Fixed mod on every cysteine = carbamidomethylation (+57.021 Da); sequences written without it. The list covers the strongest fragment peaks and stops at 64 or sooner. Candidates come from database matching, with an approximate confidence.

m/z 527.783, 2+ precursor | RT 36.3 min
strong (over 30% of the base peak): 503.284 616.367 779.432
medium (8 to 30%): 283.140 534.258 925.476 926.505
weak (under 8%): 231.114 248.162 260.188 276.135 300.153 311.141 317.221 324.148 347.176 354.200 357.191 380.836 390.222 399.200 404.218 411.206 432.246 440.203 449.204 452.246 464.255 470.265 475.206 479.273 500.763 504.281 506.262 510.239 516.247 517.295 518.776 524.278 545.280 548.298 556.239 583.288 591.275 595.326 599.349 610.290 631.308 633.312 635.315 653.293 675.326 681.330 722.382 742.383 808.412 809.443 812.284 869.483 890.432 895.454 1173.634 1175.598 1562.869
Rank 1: GAFYLADAVK (confidence 0.99)
Formula: C50H75N11O14
Monoisotopic mass: 1053.5495 Da
Intensity explained: 61%
From protein: Ferrichrome-iron receptor (BKM63_15575, A0A1J7CN82)
Location: 91-100
Precursor neutral mass: 1053.551 Da
Fragment ions: y6 (616.367), y7 (779.432), y5 (503.284), y8 (926.505), y4 (432.246), y3 (317.221), b3 (276.135), precursor-H2O++ (518.776), y6-NH3 (599.349), internal FY (311.141), y7++ (390.222)

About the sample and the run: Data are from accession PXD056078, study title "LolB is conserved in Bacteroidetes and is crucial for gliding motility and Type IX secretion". Source organism: Flavobacterium johnsoniae. Digestion was done with trypsin. Note that the instrument was timsTOF Pro.